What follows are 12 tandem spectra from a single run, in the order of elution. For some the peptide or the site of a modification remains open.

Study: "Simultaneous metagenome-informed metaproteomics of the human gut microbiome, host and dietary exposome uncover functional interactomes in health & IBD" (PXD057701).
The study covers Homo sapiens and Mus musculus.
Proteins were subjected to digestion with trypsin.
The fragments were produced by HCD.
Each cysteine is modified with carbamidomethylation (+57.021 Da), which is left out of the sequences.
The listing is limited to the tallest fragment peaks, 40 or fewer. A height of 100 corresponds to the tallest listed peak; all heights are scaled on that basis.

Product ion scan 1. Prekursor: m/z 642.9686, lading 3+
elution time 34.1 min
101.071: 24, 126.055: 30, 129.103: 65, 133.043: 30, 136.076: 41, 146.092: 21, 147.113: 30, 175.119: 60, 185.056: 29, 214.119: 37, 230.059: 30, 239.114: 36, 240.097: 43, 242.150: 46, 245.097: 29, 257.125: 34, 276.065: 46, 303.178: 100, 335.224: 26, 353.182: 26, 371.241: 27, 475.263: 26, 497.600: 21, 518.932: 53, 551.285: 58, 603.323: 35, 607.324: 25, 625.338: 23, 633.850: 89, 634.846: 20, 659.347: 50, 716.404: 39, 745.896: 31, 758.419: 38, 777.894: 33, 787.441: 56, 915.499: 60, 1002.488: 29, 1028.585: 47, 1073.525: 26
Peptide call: CDPPPM(+15.99)PTCAN(+0.98)GLKPVR
ID confidence: fair, 70%
Interpreted peaks: 175.119 (y1) | 371.241 (y3) | 335.224 (y6²⁺) | 607.324 (y11²⁺) | 777.894 (y14²⁺) | 518.932 (y14³⁺) | 551.285 (y15³⁺) | 276.065 (b2) | 745.896 (y14-CH4SO²⁺) | 133.043 (a1)

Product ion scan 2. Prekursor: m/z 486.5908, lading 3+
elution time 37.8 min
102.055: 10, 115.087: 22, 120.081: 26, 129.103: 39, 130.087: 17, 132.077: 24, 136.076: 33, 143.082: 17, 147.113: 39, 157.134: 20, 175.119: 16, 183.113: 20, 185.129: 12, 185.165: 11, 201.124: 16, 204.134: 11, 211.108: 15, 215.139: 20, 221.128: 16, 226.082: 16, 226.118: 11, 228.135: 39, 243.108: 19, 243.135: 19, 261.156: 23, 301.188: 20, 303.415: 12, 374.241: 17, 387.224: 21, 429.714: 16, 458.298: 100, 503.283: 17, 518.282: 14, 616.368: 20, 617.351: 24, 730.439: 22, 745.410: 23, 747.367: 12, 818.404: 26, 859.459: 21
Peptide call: unknown

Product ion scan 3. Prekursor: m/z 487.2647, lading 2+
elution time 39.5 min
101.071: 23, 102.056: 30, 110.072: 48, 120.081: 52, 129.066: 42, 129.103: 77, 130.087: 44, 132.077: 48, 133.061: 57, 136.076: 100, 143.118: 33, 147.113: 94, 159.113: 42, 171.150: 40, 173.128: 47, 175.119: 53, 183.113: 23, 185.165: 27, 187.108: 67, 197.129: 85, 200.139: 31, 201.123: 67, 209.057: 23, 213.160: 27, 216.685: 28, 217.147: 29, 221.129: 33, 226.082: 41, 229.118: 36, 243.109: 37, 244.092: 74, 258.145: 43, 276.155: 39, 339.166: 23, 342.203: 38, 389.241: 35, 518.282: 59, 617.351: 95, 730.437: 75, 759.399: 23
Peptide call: N(+0.98)QLVEIEK
ID confidence: good, 85%
Other contenders: NQ(+0.98)LVEIEK (speculative, 15%)
Explained intensity: 42% | Protein: Haptoglobin (Hp, Q61646) | Protein positions: 169-176 | Protein's organism: Mus musculus | Order taken from the database: N1-Q2
Interpreted peaks for the first candidate: 147.113 (y1) | 276.155 (y2) | 389.241 (y3) | 518.282 (y4) | 617.351 (y5) | 730.437 (y6) | 244.092 (b2) | 129.103 (y1-H2O) | 130.087 (y1-NH3) | 258.145 (y2-H2O) | 226.082 (b2-H2O) | 339.166 (b3-H2O) | 342.203 (internal-LVE) | 101.071 (Imm-Q) | 102.056 (Imm-E)

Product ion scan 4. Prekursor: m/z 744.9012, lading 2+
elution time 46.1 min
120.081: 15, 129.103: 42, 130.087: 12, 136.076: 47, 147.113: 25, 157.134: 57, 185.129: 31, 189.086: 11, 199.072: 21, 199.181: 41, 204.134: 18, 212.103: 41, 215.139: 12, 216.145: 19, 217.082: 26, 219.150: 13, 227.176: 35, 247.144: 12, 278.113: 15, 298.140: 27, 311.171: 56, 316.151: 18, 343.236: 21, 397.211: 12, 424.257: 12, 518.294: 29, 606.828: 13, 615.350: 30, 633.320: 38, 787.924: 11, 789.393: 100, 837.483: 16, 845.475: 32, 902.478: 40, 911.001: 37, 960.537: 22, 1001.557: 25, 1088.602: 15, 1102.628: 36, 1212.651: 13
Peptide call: AISESGVVIN(+0.98)TNVGK
ID confidence: firm, 98%
Explained intensity: 30% | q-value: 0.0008 | Protein: Carboxylesterase 1C (Ces1c, P23953) | Protein positions: 243-257 | Protein's organism: Mus musculus | Order taken from the database: A1-I2, S3-E4, G6-V7, V8-I9, T11-V13
Interpreted peaks: 147.113 (y1) | 204.134 (y2) | 518.294 (y5) | 633.320 (y6) | 845.475 (y8) | 1001.557 (y10) | 1088.602 (y11) | 185.129 (b2) | 129.103 (y1-H2O) | 130.087 (y1-NH3) | 157.134 (a2)

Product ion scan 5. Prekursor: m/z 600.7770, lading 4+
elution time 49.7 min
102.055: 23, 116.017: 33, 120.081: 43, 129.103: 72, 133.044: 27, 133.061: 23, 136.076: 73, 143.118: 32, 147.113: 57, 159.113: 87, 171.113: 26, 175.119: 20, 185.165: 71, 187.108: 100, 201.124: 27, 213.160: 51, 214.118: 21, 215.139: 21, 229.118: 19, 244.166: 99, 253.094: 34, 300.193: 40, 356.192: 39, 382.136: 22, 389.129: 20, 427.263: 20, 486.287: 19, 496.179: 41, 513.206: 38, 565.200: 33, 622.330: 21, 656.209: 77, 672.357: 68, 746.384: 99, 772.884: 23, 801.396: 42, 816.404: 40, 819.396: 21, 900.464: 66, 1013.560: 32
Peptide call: DHENCISGEDITHN(+0.98)GIVYTPK
ID confidence: fair, 70%
Interpreted peaks: 147.113 (y1) | 244.166 (y2) | 772.884 (y14²⁺) | 816.404 (y15²⁺) | 253.094 (b2) | 382.136 (b3) | 496.179 (b4) | 656.209 (b5) | 129.103 (y1-H2O) | 389.129 (internal-SGED) | 102.055 (Imm-E) | 133.044 (Imm-C(cam)) | 136.076 (Imm-Y)

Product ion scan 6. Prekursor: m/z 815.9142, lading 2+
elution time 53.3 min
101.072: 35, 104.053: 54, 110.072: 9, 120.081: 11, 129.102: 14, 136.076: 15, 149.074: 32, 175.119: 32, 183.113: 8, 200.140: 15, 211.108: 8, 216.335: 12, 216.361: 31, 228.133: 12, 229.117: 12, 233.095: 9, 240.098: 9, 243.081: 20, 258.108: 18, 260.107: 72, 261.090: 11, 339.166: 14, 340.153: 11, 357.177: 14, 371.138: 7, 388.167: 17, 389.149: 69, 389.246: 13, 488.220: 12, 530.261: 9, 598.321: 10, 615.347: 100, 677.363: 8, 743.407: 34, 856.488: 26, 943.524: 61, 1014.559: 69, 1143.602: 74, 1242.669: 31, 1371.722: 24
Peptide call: MQQ(+0.98)VEASLQPETLR
ID confidence: firm, 99%
Explained intensity: 74% | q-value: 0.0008 | Order taken from the database: M1-Q2, P10-L13
Interpreted peaks: 175.119 (y1) | 615.347 (y5) | 743.407 (y6) | 856.488 (y7) | 943.524 (y8) | 1014.559 (y9) | 1143.602 (y10) | 1242.669 (y11) | 1371.722 (y12) | 260.107 (b2) | 389.149 (b3) | 488.220 (b4) | 598.321 (y5-NH3) | 243.081 (b2-NH3) | 371.138 (b3-H2O) | 229.117 (internal-Q(+0.98)V) | 258.108 (internal-QQ(+0.98)) | 357.177 (internal-QQ(+0.98)V) | 101.072 (Imm-Q) | 104.053 (Imm-M)

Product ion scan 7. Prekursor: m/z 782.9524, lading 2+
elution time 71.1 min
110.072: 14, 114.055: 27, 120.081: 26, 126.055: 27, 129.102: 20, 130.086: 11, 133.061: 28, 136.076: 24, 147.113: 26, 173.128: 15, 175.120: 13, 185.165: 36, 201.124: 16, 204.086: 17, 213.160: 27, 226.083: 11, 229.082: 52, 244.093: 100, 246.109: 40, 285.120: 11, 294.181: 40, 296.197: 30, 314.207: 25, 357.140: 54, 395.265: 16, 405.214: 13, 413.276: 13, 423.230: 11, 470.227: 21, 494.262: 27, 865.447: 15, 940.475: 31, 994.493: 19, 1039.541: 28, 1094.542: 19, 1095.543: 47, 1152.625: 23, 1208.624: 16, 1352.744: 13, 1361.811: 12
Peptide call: VITVLVAN(+203.08)YTLR
ID confidence: fair, 80%
Other contenders: VITVLVANYT(+203.08)LR (speculative, 5%)
Protein: Mucin-2 (Fcgbp, E9Q9C6) | Protein positions: 894-905 | Protein's organism: Mus musculus
Interpreted peaks for the first candidate: 175.120 (y1) | 940.475 (y6) | 1039.541 (y7) | 1152.625 (y8) | 1352.744 (y10) | 213.160 (b2) | 314.207 (b3) | 413.276 (b4) | 296.197 (b3-H2O) | 395.265 (b4-H2O) | 185.165 (a2) | 136.076 (Imm-Y)

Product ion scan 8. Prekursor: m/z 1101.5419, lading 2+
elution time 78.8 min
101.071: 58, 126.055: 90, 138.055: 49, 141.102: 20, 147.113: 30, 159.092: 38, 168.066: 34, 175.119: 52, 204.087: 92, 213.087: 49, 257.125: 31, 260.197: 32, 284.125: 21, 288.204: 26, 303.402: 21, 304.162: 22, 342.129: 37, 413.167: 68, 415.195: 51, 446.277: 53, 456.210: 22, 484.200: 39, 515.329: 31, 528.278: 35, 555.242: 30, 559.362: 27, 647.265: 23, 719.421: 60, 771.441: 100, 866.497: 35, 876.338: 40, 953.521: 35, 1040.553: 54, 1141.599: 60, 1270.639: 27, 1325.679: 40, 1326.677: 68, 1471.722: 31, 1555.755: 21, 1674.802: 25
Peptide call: ASQQLSN(+203.08)ETSSFGFNLLR
ID confidence: fair, 75%
Other contenders: ASQQLS(+203.08)NETSSFGFNLLR (speculative, 15%)
Protein: Protein Z-dependent protease inhibitor (Serpina10, Q8R121) | Protein positions: 75-92 | Protein's organism: Mus musculus
Interpreted peaks for the first candidate: 175.119 (y1) | 288.204 (y2) | 515.329 (y4) | 719.421 (y6) | 866.497 (y7) | 953.521 (y8) | 1040.553 (y9) | 1141.599 (y10) | 1270.639 (y11) | 1674.802 (y13) | 415.195 (b4) | 528.278 (b5) | 101.071 (Imm-Q)

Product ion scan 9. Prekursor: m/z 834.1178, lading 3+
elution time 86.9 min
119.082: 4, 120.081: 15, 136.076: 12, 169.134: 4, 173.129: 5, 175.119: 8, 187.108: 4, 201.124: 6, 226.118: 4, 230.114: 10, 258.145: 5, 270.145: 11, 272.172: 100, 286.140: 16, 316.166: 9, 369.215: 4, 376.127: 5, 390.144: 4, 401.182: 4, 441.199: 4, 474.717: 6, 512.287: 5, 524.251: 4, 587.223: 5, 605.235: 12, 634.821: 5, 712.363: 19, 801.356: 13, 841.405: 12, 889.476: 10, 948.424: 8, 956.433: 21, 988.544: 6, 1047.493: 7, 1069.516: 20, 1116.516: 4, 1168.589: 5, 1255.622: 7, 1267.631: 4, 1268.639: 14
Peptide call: no peptide assigned

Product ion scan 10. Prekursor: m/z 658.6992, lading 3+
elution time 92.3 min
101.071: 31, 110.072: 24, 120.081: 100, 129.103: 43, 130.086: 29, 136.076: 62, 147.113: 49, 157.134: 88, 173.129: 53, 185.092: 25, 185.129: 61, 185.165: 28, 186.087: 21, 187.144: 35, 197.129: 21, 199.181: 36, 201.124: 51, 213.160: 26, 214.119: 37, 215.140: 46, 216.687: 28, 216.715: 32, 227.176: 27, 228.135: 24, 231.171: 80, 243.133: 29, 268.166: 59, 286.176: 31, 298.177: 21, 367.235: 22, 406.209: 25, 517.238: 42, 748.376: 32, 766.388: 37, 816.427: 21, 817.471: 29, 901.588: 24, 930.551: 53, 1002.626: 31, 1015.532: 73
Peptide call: VNTNYRPGLPFSGQVLLV
ID confidence: good, 90%
Explained intensity: 37% | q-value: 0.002 | Protein: Pregnancy zone protein (Pzp, Q61838) | Protein positions: 354-371 | Protein's organism: Mus musculus | Order taken from the database: V1-N2, T3-R6, P7-L9, P10-Q14, V15-L16, L17-V18
Interpreted peaks: 231.171 (y2) | 214.119 (b2) | 748.376 (b6) | 1015.532 (b9) | 766.388 (b14²⁺) | 213.160 (y2-H2O) | 268.166 (internal-PGL) | 517.238 (internal-PFSGQ) | 101.071 (Imm-Q) | 120.081 (Imm-F) | 136.076 (Imm-Y)

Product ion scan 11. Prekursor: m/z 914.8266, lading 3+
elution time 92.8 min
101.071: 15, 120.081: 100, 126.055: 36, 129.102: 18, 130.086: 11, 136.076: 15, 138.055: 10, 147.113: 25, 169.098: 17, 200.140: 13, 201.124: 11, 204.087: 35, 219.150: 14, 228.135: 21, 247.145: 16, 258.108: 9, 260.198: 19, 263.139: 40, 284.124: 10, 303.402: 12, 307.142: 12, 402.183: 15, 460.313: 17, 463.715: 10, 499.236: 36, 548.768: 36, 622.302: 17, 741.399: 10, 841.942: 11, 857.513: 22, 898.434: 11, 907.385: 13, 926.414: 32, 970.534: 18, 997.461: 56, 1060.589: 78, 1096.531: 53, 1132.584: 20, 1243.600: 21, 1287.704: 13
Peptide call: SITHDTDGVAVFVLNLPSN(+203.08)VTVLK
ID confidence: speculative, 30%
Other contenders: SITHDTDGVAVFVLNLPS(+203.08)NVTVLK (speculative, 5%)
Interpreted peaks for the first candidate: 147.113 (y1) | 260.198 (y2) | 460.313 (y4) | 1060.589 (y8) | 201.124 (b2) | 463.715 (b9²⁺) | 997.461 (b10) | 499.236 (b10²⁺) | 1096.531 (b11) | 548.768 (b11²⁺) | 1243.600 (b12) | 622.302 (b12²⁺) | 841.942 (b16²⁺) | 129.102 (y1-H2O) | 130.086 (y1-NH3) | 200.140 (internal-LN-CO) | 219.150 (internal-VF-CO) | 228.135 (internal-LN) | 247.145 (internal-VF) | 120.081 (Imm-F)

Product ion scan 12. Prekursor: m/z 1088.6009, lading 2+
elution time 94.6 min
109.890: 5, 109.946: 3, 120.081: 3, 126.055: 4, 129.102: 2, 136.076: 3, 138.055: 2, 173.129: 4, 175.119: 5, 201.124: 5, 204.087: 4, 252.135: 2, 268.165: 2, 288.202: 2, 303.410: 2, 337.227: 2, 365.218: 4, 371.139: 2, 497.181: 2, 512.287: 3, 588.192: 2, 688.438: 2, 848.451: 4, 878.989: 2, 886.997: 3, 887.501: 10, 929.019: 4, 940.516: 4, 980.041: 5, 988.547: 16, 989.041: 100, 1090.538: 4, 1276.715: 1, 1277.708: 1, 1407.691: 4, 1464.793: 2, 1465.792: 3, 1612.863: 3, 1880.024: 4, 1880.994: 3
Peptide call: SLPPGLFSTSAN(+203.08)LSTLVLR
ID confidence: speculative, 30%
Other contenders: SLPPGLFSTS(+203.08)ANLSTLVLR (speculative, 5%)
Interpreted peaks for the first candidate: 175.119 (y1) | 288.202 (y2) | 688.438 (y6) | 1276.715 (y10) | 1464.793 (y12) | 988.547 (y17²⁺) | 201.124 (b2) | 173.129 (a2) | 120.081 (Imm-F) | 1277.708 (y10 13C)